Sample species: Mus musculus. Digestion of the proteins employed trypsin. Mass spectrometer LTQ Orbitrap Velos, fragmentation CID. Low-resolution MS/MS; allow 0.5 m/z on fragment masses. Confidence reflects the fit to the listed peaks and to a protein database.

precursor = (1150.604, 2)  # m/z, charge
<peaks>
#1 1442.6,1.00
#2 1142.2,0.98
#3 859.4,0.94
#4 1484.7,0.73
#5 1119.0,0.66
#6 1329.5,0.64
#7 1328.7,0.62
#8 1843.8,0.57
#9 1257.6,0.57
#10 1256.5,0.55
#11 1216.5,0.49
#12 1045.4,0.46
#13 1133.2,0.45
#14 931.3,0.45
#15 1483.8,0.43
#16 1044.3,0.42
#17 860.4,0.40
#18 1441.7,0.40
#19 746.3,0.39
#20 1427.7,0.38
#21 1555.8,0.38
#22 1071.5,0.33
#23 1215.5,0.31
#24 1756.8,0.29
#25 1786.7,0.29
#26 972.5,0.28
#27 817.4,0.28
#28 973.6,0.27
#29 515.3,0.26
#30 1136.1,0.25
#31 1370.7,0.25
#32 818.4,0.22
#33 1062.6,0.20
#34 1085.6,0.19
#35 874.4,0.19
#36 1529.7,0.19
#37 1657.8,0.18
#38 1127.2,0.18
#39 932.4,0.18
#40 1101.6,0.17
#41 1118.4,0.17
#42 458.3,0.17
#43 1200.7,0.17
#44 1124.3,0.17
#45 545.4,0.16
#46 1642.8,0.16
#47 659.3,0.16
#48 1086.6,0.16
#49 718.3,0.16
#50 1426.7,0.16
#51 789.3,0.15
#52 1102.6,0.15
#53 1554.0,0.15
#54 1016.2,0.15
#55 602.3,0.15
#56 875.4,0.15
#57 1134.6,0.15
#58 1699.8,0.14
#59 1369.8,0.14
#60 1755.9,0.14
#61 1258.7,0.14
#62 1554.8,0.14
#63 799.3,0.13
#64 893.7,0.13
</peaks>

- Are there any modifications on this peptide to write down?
  Yes, namely a TMT 6/10/11-plex tag on the N-terminus and N-ethylmaleimide on C1.

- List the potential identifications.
  (tmt)-C(nem)SGGSAGGLGNLISQEQLVR
ID confidence: 99%

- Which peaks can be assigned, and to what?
  458.3 is b1; 515.3 is y4; 545.4 is b2; 602.3 is b3; 659.3 is b4; 718.3 is a5; 746.3 is b5; 789.3 is a6; 799.3 is b6-H2O; 817.4 is b6; 859.4 is y7; 860.4 is y7 isotope; 874.4 is b7; 931.3 is b8; 932.4 is b8 isotope; 972.5 is y8; 1044.3 is b9; 1085.6 is y9; 1086.6 is y9 isotope; 1101.6 is b10; 1215.5 is b11; 1256.5 is y11; 1328.7 is b12; 1329.5 is b12 isotope; 1369.8 is y12; 1426.7 is y13; 1441.7 is b13; 1483.8 is y14; 1554.8 is y15; 1755.9 is y18

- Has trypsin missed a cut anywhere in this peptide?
  No missed cleavages.

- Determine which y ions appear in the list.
  y4, y7, y8, y9, y11, y12, y13, y14, y15 and y18.

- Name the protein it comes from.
  Glycerol-3-phosphate acyltransferase 1, mitochondrial (Gpam, Q61586), residues 598 to 617.